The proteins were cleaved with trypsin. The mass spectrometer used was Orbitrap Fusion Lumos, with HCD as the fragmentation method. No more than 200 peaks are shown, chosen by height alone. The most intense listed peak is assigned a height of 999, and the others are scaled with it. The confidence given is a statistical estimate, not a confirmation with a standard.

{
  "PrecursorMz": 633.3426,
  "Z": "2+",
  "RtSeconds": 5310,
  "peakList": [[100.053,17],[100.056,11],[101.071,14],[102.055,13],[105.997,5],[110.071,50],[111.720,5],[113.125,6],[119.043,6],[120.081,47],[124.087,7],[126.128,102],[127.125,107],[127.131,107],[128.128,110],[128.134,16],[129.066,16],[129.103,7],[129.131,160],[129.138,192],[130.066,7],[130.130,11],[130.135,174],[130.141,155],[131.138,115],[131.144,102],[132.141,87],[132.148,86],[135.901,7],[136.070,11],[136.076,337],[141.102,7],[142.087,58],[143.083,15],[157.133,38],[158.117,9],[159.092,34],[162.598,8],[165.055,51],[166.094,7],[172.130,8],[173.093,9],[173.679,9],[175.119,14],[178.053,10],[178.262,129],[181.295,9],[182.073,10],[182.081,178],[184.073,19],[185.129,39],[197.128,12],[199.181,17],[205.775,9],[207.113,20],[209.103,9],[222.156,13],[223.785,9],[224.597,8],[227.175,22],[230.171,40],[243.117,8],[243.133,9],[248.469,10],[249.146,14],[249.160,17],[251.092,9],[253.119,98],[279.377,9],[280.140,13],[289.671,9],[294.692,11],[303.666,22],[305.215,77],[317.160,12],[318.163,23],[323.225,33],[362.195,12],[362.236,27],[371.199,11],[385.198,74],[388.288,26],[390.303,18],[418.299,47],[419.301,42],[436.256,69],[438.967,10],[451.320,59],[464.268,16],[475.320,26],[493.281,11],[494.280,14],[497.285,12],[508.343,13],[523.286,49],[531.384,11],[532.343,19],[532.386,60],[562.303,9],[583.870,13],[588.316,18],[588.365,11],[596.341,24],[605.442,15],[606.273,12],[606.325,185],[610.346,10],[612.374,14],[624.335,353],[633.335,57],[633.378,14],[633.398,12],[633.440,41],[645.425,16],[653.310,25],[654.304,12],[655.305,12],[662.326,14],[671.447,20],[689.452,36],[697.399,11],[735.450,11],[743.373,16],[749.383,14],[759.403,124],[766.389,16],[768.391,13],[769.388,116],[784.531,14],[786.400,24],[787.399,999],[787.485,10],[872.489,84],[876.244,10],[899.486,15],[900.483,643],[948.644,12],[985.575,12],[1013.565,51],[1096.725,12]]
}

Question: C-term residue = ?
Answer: Tyrosine [Y].

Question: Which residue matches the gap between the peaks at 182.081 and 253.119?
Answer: Gap: 71.038 | Match: alanine (A) | Residue mass: 71.037

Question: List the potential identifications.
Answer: [TMTpro]-MSTYLLAY
Chance of being right: 0.99

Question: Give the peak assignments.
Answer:
  182.081 y1 +Y
  253.119 y2 +A
  436.256 b1 +[TMTpro]-M
  523.286 b2 +S
  624.335 b3 +T
  787.399 b4 +Y
  900.483 b5 +L
  1013.565 b6 +L
  606.325 b3-H2O
  769.388 b4-H2O
  596.341 a3
  759.403 a4
  872.489 a5
  985.575 a6
  157.133 internal-LA-CO
  185.129 internal-LA
  199.181 internal-LL-CO
  227.175 internal-LL
  136.076 immonium Y
  305.215 intact tag
  126.128 reporter
  127.125 reporter
  127.131 reporter
  128.128 reporter
  128.134 reporter
  129.131 reporter
  129.138 reporter
  130.130 reporter
  130.135 reporter
  130.141 reporter
  131.138 reporter
  131.144 reporter
  132.141 reporter
  132.148 reporter

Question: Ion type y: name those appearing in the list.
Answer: y1 and y2.

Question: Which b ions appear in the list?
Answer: b1, b2, b3, b4, b5 and b6.